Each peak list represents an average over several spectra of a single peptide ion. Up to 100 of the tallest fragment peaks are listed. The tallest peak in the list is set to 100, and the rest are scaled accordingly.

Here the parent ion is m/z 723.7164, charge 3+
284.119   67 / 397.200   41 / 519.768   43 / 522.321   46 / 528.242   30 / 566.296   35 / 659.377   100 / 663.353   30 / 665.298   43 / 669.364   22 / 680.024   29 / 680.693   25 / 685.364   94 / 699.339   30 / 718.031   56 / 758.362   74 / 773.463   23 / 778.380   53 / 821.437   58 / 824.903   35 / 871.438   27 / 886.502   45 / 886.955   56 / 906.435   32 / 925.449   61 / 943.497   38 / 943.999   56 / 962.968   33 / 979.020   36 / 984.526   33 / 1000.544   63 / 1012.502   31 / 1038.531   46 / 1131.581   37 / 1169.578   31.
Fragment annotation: y4 = 522.321 | y5 +H = 659.377 | y7 +NI = 886.502 | y8 +N = 1000.544 | y9 +M = 1131.581 | y9²⁺ = 566.296 | y13²⁺ = 821.437 | y14²⁺ +M = 886.955 | y15²⁺ +L = 943.497 | y16²⁺ +A = 979.020 | y17³⁺ +P = 685.364 | b3 +DPA = 284.119 | b4 +L = 397.200 | b5 +M = 528.242 | b6 +H = 665.298 | b7 +I = 778.380 | b8 +F = 925.449 | b9 +L = 1038.531 | b9²⁺ = 519.768 | b10 +M = 1169.578 | prec-NH3³⁺ = 718.031 | internal PALMHI = 663.353 | y15²⁺ isotope = 943.999
What it could be:
  DPALMHIFLMNNIHYIVK, probability 99%
Modifications: none; Explained intensity: 75%; Residues whose order the peaks leave open: N12-I13, Y15-K18

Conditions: The sample analysed here came from Zea mays. Frag. method: CID.